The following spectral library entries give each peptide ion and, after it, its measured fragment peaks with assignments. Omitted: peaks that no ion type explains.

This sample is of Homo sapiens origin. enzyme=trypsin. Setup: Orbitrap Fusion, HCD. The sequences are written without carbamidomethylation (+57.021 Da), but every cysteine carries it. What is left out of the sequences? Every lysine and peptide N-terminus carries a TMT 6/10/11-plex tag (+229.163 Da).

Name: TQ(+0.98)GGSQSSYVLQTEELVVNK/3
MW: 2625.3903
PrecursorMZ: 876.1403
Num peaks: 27
136.076 37 Imm-Y
230.170 28 whole tag
231.097 10 int. TE
242.149 9 int. LQ
360.140 12 int. TEE
376.275 29 y1+
473.227 17 int. TEEL
488.199 6 int. QTEE
490.318 78 y2+
574.304 7 b4+
589.387 100 y3+
661.337 8 b5+
688.456 65 y4+
789.394 16 b6+
801.540 27 y5+
930.582 22 y6+
945.448 41 b8-H2O+
963.458 35 b8+
1059.626 17 y7+
1098.525 9 a9+
1108.510 9 b9-H2O+
1126.522 63 b9+
1160.674 19 y8+
1225.590 74 b10+
1288.728 8 y9+
1338.674 38 b11+
1466.734 16 b12+
How sure: fairly high

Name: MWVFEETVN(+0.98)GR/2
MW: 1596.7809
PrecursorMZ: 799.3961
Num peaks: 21
120.081 10 Imm-F
158.092 6 y1-NH3+
175.119 13 y1+
215.113 8 y2-NH3+
230.170 54 whole tag
232.140 100 y2+
330.140 6 y3-NH3+
333.215 16 a1+
361.210 33 b1+
519.294 7 a2+
547.289 44 b2+
646.359 31 b3+
676.328 12 y6+
793.427 20 b4+
922.472 17 b5+
952.438 25 y8+
1051.509 42 b6+
1134.555 6 b7-H2O+
1152.556 12 b7+
1237.584 32 y10+
1366.649 30 b9+
How sure: high